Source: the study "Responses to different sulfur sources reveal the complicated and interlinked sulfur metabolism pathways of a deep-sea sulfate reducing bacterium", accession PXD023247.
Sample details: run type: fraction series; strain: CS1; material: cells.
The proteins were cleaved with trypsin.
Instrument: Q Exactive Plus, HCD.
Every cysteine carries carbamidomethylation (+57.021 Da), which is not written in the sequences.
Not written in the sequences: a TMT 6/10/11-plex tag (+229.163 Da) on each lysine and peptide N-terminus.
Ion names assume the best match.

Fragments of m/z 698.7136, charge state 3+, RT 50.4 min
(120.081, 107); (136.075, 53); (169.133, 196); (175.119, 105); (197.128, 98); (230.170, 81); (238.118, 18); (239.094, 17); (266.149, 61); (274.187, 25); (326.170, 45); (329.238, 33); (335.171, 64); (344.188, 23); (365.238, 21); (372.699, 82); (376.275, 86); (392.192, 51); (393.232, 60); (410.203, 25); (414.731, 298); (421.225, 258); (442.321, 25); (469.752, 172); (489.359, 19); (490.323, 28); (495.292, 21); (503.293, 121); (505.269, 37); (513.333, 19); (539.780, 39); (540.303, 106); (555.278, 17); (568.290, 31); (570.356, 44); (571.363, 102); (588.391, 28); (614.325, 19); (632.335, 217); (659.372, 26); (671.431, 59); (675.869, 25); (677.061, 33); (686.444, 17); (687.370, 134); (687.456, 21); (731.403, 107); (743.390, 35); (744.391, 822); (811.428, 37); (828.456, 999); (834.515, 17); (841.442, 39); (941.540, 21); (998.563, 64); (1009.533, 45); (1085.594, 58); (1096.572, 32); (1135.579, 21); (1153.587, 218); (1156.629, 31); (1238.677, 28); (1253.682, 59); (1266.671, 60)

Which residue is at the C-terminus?
Arginine (R)

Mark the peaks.
120.08 -> imm. F, 136.08 -> imm. Y, 169.13 -> internal PV-CO, 175.12 -> y1, 197.13 -> internal PV, 230.17 -> cleaved tag, 266.15 -> internal PPA, 274.19 -> y2, 326.17 -> internal PVE, 365.24 -> a1, 393.23 -> b1, 410.20 -> internal PPASG, 414.73 -> y7++, 503.29 -> y4, 540.30 -> b2, 555.28 -> internal PVETQ, 614.33 -> y5-H2O, 632.34 -> y5, 659.37 -> a3, 675.87 -> y13++, 687.37 -> b3, 731.40 -> y6, 744.39 -> b4, 811.43 -> y7-NH3, 828.46 -> y7, 841.44 -> b5, 941.54 -> y8, 998.56 -> y9, 1009.53 -> b7, 1085.59 -> y10, 1096.57 -> b8, 1135.58 -> b9-H2O, 1153.59 -> b9, 1156.63 -> y11, 1238.68 -> a10, 1253.68 -> y12, 1266.67 -> b10

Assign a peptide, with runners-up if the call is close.
YFFGPPASGLPVETQVR, probability 99%

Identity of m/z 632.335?
At m/z 632.335 the ion is y5, which denotes the last 5 residues (ETQVR), charge 1+.

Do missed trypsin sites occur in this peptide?
No, none.